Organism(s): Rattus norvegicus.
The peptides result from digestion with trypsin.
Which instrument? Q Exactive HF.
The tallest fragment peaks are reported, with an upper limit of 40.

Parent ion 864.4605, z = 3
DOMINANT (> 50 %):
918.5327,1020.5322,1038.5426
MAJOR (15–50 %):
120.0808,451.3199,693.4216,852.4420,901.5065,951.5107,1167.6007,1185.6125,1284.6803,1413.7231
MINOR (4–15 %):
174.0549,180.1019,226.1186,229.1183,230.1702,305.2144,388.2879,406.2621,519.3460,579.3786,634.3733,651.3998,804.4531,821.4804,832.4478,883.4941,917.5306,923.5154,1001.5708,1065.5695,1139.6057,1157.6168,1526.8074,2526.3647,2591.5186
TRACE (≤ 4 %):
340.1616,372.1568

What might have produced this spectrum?
(+304.21)-TIDW(+31.99)VSFVEIM(+15.99)PQNQK(+304.21)
Confidence: 0.90

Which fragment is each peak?
- Imm-F, 120.0808
- int. PQ, 226.1186
- int. ID, 229.1183
- tag ion, 305.2144
- int. PQN, 340.1616
- b1, 406.2621
- y1, 451.3199
- b2, 519.3460
- y2, 579.3786
- b3, 634.3733
- y3, 693.4216
- y4-NH3, 804.4531
- y4, 821.4804
- b4, 852.4420
- y5-NH3, 901.5065
- y5, 918.5327
- a5, 923.5154
- b5, 951.5107
- y6-CH4SO, 1001.5708
- b6-H2O, 1020.5322
- b6, 1038.5426
- y6, 1065.5695
- a7, 1157.6168
- b7-H2O, 1167.6007
- b7, 1185.6125
- b8, 1284.6803
- b9, 1413.7231
- b10, 1526.8074

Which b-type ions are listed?
b1, b2, b3, b4, b5, b6, b7, b8, b9 and b10.